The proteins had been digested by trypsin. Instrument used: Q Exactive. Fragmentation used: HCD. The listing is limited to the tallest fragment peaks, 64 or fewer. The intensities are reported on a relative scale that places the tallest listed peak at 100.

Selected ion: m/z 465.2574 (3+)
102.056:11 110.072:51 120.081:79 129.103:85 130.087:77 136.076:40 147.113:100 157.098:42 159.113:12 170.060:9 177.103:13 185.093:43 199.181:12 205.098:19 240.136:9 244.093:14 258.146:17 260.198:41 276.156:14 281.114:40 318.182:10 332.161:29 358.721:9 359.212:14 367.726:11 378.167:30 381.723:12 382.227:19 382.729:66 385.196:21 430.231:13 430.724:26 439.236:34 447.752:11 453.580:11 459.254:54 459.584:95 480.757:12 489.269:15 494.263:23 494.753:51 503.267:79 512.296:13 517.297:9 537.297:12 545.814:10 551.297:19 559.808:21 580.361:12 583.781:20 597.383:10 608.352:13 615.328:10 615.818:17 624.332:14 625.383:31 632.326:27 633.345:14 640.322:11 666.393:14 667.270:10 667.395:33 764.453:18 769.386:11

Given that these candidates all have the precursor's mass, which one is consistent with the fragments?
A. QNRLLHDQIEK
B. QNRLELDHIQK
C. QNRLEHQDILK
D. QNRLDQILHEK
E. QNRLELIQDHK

Option A: QNRLLHDQIEK. b and y ions that find a matching peak: 13 for A, 4 for B, 5 for C, 6 for D and 4 for E.

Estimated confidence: 99%
Fragment assignments:
| m/z | ion |
|---|---|
| 147.113 | y(1) |
| 276.156 | y(2) |
| 517.297 | y(4) |
| 632.326 | y(5) |
| 769.386 | y(6) |
| 385.196 | y(6) 2+ |
| 512.296 | b(4) |
| 625.383 | b(5) |
| 381.723 | b(6) 2+ |
| 439.236 | b(7) 2+ |
| 503.267 | b(8) 2+ |
| 559.808 | b(9) 2+ |
| 624.332 | b(10) 2+ |
| 129.103 | y(1)-H2O |
| 130.087 | y(1)-NH3 |
| 258.146 | y(2)-H2O |
| 608.352 | b(5)-NH3 |
| 430.231 | b(7)-H2O 2+ |
| 430.724 | b(7)-NH3 2+ |
| 494.263 | b(8)-H2O 2+ |
| 494.753 | b(8)-NH3 2+ |
| 551.297 | b(9)-NH3 2+ |
| 615.328 | b(10)-H2O 2+ |
| 615.818 | b(10)-NH3 2+ |
| 597.383 | a(5) |
| 459.254 | parent-H2O 3+ |
| 459.584 | parent-NH3 3+ |
| 244.093 | DQ internal |
| 102.056 | imm(E) |
| 110.072 | imm(H) |